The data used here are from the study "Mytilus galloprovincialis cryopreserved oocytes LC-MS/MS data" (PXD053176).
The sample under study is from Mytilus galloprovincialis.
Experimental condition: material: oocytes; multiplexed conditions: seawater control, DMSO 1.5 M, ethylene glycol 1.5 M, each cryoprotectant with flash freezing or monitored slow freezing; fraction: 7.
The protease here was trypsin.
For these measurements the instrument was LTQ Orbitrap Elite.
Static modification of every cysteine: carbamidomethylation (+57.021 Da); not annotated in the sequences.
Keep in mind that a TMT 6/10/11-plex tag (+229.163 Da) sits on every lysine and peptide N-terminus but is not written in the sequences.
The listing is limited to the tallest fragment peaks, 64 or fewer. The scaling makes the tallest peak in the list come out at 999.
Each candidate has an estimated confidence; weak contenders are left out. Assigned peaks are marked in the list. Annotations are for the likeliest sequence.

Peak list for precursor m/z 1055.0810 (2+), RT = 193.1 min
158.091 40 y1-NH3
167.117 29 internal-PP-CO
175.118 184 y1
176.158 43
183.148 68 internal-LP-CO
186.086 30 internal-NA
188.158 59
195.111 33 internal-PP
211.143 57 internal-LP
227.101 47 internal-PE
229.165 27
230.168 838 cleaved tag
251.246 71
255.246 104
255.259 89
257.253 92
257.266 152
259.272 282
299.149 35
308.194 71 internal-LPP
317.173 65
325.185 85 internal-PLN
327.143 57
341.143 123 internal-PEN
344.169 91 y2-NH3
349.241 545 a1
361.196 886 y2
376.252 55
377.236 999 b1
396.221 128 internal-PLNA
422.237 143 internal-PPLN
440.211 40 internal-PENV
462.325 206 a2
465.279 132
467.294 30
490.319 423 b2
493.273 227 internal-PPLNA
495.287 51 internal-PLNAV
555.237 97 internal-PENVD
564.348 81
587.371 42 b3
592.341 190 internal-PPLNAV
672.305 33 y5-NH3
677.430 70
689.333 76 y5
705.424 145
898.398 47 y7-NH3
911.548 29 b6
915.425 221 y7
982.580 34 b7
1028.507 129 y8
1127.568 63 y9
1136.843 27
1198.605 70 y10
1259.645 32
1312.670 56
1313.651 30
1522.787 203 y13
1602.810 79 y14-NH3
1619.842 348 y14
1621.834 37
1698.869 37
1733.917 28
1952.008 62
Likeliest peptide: FLPPLNAVLPENVDWR
Chance of being right: 0.99
Theoretical neutral mass: 2108.1622 Da
Mass error: -7.0 ppm
Neutral mass: 2108.147 Da
Residues whose order the peaks leave open: P4-N6, P10-E11, N12-D14